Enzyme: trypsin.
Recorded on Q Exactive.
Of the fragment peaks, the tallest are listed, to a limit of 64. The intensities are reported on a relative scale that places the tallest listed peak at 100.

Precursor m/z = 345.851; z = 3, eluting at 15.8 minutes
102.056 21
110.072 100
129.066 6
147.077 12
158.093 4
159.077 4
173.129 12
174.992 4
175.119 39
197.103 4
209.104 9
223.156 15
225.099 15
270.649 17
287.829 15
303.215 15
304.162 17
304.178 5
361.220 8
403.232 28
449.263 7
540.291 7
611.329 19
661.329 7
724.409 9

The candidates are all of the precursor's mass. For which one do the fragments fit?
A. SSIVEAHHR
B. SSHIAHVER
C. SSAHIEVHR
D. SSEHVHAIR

Choose B, SSHIAHVER. Ion types: b and y; matched: 1 for A, 7 for B, 3 for C and 1 for D.

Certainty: 0.99
Assignments: 175.119 y1, 304.162 y2, 403.232 y3, 540.291 y4, 270.649 y4^2, 611.329 y5, 724.409 y6, 287.829 y7^3, 158.093 y1-NH3, 147.077 a2, 197.103 int SH-CO, 209.104 int AH, 225.099 int SH, 102.056 imm. E, 110.072 imm. H